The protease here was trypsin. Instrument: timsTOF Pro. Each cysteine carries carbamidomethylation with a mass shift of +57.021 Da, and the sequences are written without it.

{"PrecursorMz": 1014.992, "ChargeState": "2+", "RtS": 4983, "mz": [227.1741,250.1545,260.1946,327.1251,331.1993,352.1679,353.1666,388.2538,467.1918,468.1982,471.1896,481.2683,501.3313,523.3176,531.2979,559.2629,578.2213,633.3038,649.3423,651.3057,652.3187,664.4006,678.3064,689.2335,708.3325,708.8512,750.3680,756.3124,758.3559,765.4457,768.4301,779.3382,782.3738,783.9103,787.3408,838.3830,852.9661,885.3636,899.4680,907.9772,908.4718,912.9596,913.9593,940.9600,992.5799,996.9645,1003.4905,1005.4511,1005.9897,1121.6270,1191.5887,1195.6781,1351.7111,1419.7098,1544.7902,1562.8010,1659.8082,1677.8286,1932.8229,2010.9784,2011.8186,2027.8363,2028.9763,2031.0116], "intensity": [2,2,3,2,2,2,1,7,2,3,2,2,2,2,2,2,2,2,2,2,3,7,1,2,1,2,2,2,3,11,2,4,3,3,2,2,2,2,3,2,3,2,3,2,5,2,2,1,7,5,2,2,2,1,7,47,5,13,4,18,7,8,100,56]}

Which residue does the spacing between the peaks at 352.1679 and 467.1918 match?
Delta = 115.0239; match: aspartate (D) (residue mass 115.0269).

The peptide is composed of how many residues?
Length: 17 residues.

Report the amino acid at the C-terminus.
Lysine, written K.

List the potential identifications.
{"GFFDPDTQENLTYLQLK": "near certain, 99%"}

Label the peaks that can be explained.
| m/z | ion |
|---|---|
| 260.1946 | y2+ |
| 352.1679 | b3+ |
| 388.2538 | y3+ |
| 467.1918 | b4+ |
| 501.3313 | y4+ |
| 664.4006 | y5+ |
| 765.4457 | y6+ |
| 912.9596 | y15++ |
| 992.5799 | y8+ |
| 1005.9897 | precursor-H2O++ |
| 1121.6270 | y9+ |
| 1544.7902 | y13-H2O+ |
| 1562.8010 | y13+ |
| 1659.8082 | y14-H2O+ |
| 1677.8286 | y14+ |
| 2028.9763 | precursor+ |

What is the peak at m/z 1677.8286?
The peak at m/z 1677.8286 is the ion y14+, which here means the last 14 residues (DPDTQENLTYLQLK), charge 1+.

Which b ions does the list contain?
b3 and b4.

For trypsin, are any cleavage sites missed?
Zero missed sites.

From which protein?
Desmoplakin (EOD39_8473, A0A662YYE2, Acipenser ruthenus), residues 585 to 601; the same sequence is also encoded elsewhere (other genes: 1).